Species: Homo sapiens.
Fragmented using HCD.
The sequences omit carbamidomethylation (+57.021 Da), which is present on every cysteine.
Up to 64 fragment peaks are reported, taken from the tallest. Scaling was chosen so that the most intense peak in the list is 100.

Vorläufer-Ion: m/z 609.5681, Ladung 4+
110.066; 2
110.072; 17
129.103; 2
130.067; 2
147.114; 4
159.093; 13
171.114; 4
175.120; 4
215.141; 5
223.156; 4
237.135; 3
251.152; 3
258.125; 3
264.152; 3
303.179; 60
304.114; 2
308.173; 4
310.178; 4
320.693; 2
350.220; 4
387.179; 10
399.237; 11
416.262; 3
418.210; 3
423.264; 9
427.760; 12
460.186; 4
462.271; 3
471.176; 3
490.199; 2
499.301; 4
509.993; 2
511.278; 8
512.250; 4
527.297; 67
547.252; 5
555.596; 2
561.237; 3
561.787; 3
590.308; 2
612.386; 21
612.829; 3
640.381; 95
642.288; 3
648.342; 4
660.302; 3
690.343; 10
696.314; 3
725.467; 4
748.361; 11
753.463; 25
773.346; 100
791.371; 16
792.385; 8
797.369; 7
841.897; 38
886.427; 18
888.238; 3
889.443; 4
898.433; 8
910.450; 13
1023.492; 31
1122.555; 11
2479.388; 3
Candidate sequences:
1. RIEQLLTSDWAVHIPEEDQR, 0.99
Mods: none; Formula: C106H167N31O35; Intensity explained: 86%; Cleavages seen: 14 of 19; Protein match: Uncharacterized protein CXorf38 (CXorf38, Q8TB03)
Peak annotations: 175.120 -> y1; 303.179 -> y2; 418.210 -> y3; 547.252 -> y4; 773.346 -> y6; 387.179 -> y6^2; 886.427 -> y7; 1023.492 -> y8; 512.250 -> y8^2; 1122.555 -> y9; 561.787 -> y9^2; 690.343 -> y11^2; 791.371 -> y13^2; 841.897 -> y14^2; 898.433 -> y15^2; 399.237 -> b3; 527.297 -> b4; 264.152 -> b4^2; 640.381 -> b5; 320.693 -> b5^2; 753.463 -> b6; 427.760 -> b7^2; 462.271 -> b8-H2O^2; 612.829 -> b10-H2O^2; 648.342 -> b11-H2O^2; 499.301 -> a4; 612.386 -> a5; 725.467 -> a6; 171.114 -> internal-AV; 215.141 -> internal-LT; 223.156 -> internal-HI-CO; 237.135 -> internal-VH; 251.152 -> internal-HI; 258.125 -> internal-WA; 304.114 -> internal-TSD; 308.173 -> internal-AVH; 350.220 -> internal-VHI; 460.186 -> internal-SDWA; 471.176 -> internal-PEED; 490.199 -> internal-TSDW; 110.072 -> imm(H); 159.093 -> imm(W)